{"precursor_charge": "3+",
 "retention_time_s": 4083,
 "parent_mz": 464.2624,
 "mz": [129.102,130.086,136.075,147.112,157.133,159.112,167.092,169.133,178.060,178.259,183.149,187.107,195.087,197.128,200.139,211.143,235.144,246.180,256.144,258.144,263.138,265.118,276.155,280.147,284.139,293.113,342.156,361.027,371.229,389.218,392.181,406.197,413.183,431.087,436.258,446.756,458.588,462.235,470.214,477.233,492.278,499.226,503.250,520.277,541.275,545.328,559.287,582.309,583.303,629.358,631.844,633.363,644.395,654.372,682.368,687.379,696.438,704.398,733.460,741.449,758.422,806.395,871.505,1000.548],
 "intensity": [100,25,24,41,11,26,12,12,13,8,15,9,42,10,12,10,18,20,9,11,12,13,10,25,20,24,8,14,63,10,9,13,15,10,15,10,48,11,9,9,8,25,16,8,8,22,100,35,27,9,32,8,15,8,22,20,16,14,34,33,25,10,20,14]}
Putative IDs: {"KVYELAKPWEK": "high, 99%"}
Modified residues: none
Monoisotopic mass: 1389.7656 Da
Precursor mass error: -0.2 ppm
Backbone bonds with an ion: 10 of 10
Precursor neutral mass: 1389.765 Da
Residues whose order the peaks leave open: none
Peak identities:
y1-H2O: 129.102
y1-NH3: 130.086
imm(Y): 136.075
y1: 147.112
b2-NH3: 211.143
y2-H2O: 258.144
y2: 276.155
y4++: 280.147
int. VYE: 392.181
int. YEL: 406.197
int. PWE: 413.183
y7++: 436.258
parent-NH3+++: 458.588
y3: 462.235
int. YELA: 477.233
a4: 492.278
b4-NH3: 503.250
b4: 520.277
y4-H2O: 541.275
y4: 559.287
y9++: 582.309
y10++: 631.844
b5: 633.363
y5: 687.379
b6: 704.398
y6: 758.422
y7: 871.505
y8: 1000.548
Further peaks fit a co-eluting peptide: GHFQLVVK, charge 2, m/z 464.27; its peaks: b2 195.087, y2 246.180, b3 342.156, b4 470.214, b5 583.303, b6 682.368, y6 733.460

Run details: Enzymatic digestion was performed using trypsin. Spectra were acquired by HCD fragmentation.